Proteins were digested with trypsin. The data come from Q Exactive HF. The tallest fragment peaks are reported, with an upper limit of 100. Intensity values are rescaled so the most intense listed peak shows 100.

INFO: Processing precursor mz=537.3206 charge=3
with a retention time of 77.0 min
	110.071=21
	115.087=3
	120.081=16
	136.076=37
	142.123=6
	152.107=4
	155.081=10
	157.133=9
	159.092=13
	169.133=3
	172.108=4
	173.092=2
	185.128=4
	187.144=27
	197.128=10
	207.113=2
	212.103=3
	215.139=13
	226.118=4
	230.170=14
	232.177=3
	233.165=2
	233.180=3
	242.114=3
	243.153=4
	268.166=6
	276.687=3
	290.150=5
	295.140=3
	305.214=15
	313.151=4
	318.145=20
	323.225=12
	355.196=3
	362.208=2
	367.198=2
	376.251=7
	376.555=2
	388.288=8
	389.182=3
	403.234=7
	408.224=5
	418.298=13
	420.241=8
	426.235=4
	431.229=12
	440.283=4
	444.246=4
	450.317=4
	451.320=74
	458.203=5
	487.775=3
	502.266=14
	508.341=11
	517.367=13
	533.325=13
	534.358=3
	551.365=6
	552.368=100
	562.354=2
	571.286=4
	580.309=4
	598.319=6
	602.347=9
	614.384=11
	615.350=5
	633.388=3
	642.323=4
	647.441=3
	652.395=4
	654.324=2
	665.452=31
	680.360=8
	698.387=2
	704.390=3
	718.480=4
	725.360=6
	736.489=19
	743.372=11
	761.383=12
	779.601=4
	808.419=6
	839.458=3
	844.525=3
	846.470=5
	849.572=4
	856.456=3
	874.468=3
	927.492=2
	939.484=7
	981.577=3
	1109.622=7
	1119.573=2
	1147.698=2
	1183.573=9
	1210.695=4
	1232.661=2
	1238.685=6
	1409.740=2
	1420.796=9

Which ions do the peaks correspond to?
451.320: y1, 552.368: y2, 276.687: y2^2, 665.452: y3, 736.489: y4, 849.572: y5, 215.139: b2, 444.246: b5, 598.319: b7, 761.383: b8, 874.468: b9, 534.358: y2-H2O, 647.441: y3-H2O, 718.480: y4-H2O, 197.128: b2-H2O, 268.166: b3-H2O, 355.196: b4-H2O, 426.235: b5-H2O, 580.309: b7-H2O, 743.372: b8-H2O, 856.456: b9-H2O, 927.492: b10-H2O, 187.144: a2, 846.470: a9, 155.081: internal PG, 157.133: internal LA-CO, 173.092: internal TA, 185.128: internal LA, 226.118: internal APG, 313.151: internal SAPG, 318.145: internal PGY, 389.182: internal APGY, 431.229: internal PGYL, 502.266: internal PGYLA, 615.350: internal PGYLAI, 136.076: immonium Y, 305.214: whole tag

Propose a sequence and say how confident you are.
LTASAPGYLAITK[+304.2071] (near certain, 99%)

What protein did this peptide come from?
Carboxypeptidase E (Cpe, P15087), residues 421 to 433.

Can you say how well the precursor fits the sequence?
Taking 537.3210 as the calculated m/z, the error equals -0.7 ppm.

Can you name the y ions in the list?
y1, y2, y3, y4 and y5.

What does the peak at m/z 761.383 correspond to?
The annotation at m/z 761.383 is b8, which stands for the first 8 residues (LTASAPGY), charge 1+.